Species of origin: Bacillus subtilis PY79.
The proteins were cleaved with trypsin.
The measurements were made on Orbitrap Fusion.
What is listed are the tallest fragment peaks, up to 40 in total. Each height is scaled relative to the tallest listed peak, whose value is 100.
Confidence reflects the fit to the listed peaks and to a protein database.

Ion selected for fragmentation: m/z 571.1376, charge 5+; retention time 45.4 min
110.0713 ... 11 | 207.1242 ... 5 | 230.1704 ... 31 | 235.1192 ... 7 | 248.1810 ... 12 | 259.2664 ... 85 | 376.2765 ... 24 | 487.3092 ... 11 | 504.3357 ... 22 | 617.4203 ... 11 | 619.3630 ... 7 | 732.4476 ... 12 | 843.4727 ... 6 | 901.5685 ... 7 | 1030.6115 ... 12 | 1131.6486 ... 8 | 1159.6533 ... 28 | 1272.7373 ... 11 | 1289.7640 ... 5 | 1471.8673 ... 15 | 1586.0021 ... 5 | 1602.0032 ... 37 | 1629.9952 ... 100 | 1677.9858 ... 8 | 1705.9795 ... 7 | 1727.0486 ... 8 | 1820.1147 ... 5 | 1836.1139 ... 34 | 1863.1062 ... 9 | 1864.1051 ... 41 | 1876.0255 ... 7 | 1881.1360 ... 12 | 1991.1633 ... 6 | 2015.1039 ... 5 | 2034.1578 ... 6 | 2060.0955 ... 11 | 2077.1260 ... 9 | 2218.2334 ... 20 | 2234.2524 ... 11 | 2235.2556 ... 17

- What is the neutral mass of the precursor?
  That works out to 2850.652 Da: (m/z − 1.00728) × 5.

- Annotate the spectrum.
  m/z 376.28: y(1) +K[+229.1629]
m/z 504.34: y(2) +Q
m/z 617.42: y(3) +L
m/z 732.45: y(4) +D
m/z 901.57: b(3) +[+229.1629]-K[+229.1629]WQ
m/z 1030.61: b(4) +E
m/z 1159.65: b(5) +E
m/z 1272.74: b(6) +I
m/z 1630.00: b(7) +K[+229.1629]
m/z 1727.05: b(8) +P
m/z 1864.11: b(9) +H
m/z 2235.26: b(12) +QQD
m/z 487.31: y(2)-NH3
m/z 843.47: y(5)-NH3
m/z 2218.23: b(12)-NH3
m/z 1602.00: a(7)
m/z 1836.11: a(9)
m/z 207.12: int(PH-CO)
m/z 235.12: int(PH)
m/z 110.07: immonium H
m/z 230.17: tag ion

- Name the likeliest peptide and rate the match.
  [+229.1629]-K[+229.1629]WQEEIK[+229.1629]PHQQDLQK[+229.1629] (0.99)